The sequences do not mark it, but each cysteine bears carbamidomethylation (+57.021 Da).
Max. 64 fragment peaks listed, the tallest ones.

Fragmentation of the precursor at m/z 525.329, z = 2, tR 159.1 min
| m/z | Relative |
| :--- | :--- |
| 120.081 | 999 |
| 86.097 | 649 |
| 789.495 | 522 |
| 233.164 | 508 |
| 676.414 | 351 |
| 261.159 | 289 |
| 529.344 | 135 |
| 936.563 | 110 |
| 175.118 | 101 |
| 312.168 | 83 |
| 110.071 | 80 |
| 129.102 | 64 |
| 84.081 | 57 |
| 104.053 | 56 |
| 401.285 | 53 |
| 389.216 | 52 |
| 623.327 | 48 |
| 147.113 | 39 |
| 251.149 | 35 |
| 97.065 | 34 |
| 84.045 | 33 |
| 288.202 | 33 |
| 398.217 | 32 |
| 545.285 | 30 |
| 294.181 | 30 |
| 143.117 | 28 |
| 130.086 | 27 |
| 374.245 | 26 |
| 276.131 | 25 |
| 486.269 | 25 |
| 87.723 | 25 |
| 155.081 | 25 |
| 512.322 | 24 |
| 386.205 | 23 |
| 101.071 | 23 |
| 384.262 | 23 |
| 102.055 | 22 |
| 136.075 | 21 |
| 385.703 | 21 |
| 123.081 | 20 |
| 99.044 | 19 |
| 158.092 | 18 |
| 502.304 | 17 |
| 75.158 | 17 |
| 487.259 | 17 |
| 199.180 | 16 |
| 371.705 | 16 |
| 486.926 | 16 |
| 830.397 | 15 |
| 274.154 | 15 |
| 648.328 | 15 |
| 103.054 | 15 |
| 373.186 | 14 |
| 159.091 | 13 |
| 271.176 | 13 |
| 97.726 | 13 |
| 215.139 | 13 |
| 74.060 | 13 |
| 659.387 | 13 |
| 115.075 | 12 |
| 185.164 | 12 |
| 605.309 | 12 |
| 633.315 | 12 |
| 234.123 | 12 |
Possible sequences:
#1 LFLFQLLR [secure]
PTMs: none
Monoisotopic mass: 1048.6433 Da
Matched intensity: 78%
Bond coverage: 7 of 7
Precursor neutral mass: 1048.643 Da
Stretches of unproven order: none
Fragment annotation: 175.118 -> y1, 288.202 -> y2, 401.285 -> y3, 529.344 -> y4, 676.414 -> y5, 789.495 -> y6, 936.563 -> y7, 261.159 -> b2, 374.245 -> b3, 158.092 -> y1-NH3, 271.176 -> y2-NH3, 384.262 -> y3-NH3, 512.322 -> y4-NH3, 659.387 -> y5-NH3, 233.164 -> a2, 276.131 -> int FQ, 389.216 -> int LFQ, 502.304 -> int LFQL, 84.045 -> imm Q-NH3, 86.097 -> imm L/I, 101.071 -> imm Q, 120.081 -> imm F

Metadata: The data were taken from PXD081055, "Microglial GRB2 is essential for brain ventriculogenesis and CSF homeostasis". Sample species: Mus musculus. Conditions of this sample: material: whole brain; genotype: microglia-specific Grb2 knockout (Cx3cr1-Cre Grb2 fl/fl); health: hydrocephalus. Digestion enzyme: trypsin. Data were collected with HCD fragmentation on Q Exactive Plus.